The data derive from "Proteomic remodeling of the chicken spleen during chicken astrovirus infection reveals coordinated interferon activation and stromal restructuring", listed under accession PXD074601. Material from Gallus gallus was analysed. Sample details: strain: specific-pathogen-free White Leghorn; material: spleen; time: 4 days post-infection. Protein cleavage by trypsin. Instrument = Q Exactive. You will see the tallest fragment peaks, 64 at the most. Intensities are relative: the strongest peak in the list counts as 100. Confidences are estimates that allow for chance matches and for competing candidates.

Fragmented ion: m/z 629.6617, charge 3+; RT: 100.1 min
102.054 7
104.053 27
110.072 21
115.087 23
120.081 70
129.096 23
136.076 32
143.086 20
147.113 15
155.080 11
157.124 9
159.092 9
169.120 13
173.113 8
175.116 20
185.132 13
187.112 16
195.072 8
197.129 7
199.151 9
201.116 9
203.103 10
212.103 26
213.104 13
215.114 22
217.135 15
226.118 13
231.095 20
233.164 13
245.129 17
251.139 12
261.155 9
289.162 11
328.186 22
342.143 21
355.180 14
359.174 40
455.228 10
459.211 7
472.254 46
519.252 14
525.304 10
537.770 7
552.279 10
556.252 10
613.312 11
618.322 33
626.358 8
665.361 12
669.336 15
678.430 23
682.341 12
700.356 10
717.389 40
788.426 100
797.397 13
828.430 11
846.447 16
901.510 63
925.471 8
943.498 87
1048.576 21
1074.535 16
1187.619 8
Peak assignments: 147.113 (y1); 525.304 (y4); 626.358 (y5); 846.447 (y7); 943.498 (y8); 472.254 (y8++); 1074.535 (y9); 537.770 (y9++); 1187.619 (y10); 700.356 (b7); 828.430 (y7-H2O); 925.471 (y8-H2O); 226.118 (b3-H2O); 682.341 (b7-H2O); 115.087 (a2); 328.186 (int. IDV); 459.211 (int. TEID); 556.252 (int. PGYTH); 669.336 (int. PGYTHL); 102.054 (E immonium); 104.053 (M immonium); 110.072 (H immonium); 136.076 (Y immonium)
Possible identities: {"AATEIDVIMPGYTHLQK": 0.90}
Elemental formula: C84H135N21O26S | Calculated monoisotopic mass: 1885.9608 Da | Error: +1.3 ppm | Intensity explained: 34% | Bonds covered: 7 of 16 | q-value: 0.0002 | Observed mass: 1885.963 Da | Order taken from the database: A1-V7, G11-Y12, H14-Q16
Probably co-isolated: NPFLAVVTENR [z=2] - 212.103 (b2); 289.162 (y2); 519.252 (y4); 618.322 (y5); 717.389 (y6); 788.426 (y7); 901.510 (y8); 1048.576 (y9)